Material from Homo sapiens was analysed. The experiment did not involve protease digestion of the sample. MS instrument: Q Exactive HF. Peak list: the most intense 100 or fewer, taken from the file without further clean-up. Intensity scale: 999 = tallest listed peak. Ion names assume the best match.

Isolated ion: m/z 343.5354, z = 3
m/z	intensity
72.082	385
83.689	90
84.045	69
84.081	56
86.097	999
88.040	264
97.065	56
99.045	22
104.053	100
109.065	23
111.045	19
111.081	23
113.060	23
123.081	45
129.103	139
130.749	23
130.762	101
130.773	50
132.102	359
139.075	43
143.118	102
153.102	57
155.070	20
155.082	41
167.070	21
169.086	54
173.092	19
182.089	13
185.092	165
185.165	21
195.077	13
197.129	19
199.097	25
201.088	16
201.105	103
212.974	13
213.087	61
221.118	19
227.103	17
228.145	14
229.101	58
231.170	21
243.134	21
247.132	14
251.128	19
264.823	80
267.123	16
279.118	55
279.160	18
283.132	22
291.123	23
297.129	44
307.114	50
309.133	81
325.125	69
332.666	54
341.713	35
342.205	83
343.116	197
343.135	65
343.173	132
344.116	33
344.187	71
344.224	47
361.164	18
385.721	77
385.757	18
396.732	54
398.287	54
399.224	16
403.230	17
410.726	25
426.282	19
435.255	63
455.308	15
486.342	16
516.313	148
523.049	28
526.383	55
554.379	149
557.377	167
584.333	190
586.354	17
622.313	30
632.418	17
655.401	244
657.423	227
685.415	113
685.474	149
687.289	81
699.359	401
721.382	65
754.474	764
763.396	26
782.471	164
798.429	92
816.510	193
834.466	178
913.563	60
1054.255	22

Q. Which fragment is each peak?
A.
72.082: immonium V
84.081: immonium K-NH3
86.097: immonium L/I
88.040: a1
104.053: immonium M
132.102: y1
185.092: a2
195.077: b2-H2O
201.105: internal PM-CO
213.087: b2
228.145: internal AR
229.101: internal PM
231.170: y2
426.282: internal ARVV
455.308: internal KARV
486.342: y4
557.377: y5
584.333: internal PMKAR
685.474: y6
699.359: b6
798.429: b7
816.510: y7
913.563: y8

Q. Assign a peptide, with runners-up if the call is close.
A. DPMKARVVL
Estimated confidence: 99%
Runners-up: none

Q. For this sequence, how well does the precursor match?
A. Calculation gives m/z 343.5356, hence an error of -0.5 ppm.

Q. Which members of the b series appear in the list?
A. b2, b6 and b7.

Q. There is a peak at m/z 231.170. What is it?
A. The ion y2 accounts for m/z 231.170: the last 2 residues (VL), charge 1+.

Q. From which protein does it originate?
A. Signal recognition particle 9 kDa protein (SRP9, P49458), residues 21 to 29.